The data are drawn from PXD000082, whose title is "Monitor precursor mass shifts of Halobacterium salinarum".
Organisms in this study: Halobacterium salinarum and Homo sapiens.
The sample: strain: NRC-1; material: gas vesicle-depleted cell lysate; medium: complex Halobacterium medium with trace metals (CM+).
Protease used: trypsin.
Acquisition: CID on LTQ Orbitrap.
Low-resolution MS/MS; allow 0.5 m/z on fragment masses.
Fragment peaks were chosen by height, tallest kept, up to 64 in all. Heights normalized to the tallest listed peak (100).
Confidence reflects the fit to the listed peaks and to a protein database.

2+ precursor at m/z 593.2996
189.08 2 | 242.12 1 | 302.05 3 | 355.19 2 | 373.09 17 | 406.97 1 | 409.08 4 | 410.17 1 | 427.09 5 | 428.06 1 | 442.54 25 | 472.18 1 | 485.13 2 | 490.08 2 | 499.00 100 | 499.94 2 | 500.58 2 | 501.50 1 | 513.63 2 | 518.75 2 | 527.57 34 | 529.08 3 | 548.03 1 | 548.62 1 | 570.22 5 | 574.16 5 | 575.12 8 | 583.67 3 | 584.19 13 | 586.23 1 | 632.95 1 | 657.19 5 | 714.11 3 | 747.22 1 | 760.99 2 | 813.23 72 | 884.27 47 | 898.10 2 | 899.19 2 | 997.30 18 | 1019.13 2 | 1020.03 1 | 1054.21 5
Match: HDADFAGVAIGL (99%)
Molecular formula: C53H80N14O17
Calculated mass: 1184.5826 Da
Precursor error: +1.7 ppm
Explained intensity: 85%
Bonds covered: 6 of 11
Source protein: Flavin-dependent pyridine nucleotideoxidoreductase (noxA, Q9HP48)
Termini: one end was not made by the enzyme
Fragment annotation: 499.00 b10++, 813.23 b8+, 884.27 b9+, 527.57 b11++, 442.54 b9++, 997.30 b10+, 373.09 y4+, 584.19 prec-H2O++, 657.19 b6+, 1054.21 b11+, 302.05 y3+, 529.08 y6+, 714.11 b7+, 189.08 y2+, 472.18 y5+